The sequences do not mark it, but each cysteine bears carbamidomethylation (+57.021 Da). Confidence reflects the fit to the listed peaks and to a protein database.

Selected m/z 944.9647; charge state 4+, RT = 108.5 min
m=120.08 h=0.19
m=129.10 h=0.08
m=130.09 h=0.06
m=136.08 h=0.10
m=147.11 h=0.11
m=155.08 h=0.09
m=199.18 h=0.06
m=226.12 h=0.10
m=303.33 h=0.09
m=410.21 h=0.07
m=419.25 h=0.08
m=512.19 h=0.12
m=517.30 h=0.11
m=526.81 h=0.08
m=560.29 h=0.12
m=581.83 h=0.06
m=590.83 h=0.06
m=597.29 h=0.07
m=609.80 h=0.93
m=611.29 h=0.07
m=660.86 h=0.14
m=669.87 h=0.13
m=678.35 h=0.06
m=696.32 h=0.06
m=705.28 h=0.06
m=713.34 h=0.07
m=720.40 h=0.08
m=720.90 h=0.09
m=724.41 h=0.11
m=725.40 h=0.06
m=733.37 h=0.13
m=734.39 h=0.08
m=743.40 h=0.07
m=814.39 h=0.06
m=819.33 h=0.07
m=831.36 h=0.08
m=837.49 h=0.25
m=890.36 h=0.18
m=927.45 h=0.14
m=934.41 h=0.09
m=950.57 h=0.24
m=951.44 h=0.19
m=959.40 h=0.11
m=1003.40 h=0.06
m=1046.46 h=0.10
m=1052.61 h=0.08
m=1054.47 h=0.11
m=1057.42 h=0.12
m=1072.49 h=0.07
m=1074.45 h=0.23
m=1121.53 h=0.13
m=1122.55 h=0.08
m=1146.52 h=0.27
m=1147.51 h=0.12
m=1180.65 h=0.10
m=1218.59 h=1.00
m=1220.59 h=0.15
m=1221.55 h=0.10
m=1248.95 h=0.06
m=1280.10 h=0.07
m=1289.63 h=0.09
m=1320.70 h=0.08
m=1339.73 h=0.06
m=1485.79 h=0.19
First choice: AQRPGTLIITEGTFPSPQSGGYDNAPGIW[Dioxidation]SEEQIK
Estimated confidence: 0.40
Competing matches: n/a
Measured neutral mass: 3775.830 Da
Marked peaks: 1218.59 -> y10, 609.80 -> y10++, 1146.52 -> y21++, 837.49 -> b8, 950.57 -> b9, 120.08 -> F immonium, 1485.79 -> b14, 951.44 -> y7, 660.86 -> b13-H2O++, 1121.53 -> y9, 733.37 -> y6, 669.87 -> b13++, 517.30 -> y4, 724.41 -> b7, 1054.47 -> y19++, 147.11 -> y1, 226.12 -> internal PQ, 1180.65 -> b11, 136.08 -> Y immonium, 155.08 -> internal PG, 934.41 -> y7-NH3, 1289.63 -> y11, 129.10 -> y1-H2O, 734.39 -> b14-H2O++, 1320.70 -> b13-H2O, 419.25 -> b8++, 743.40 -> b14++, 590.83 -> b11++, 581.83 -> b11-H2O++, 130.09 -> y1-NH3

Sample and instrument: Digestion protease: trypsin. Acquired with HCD fragmentation.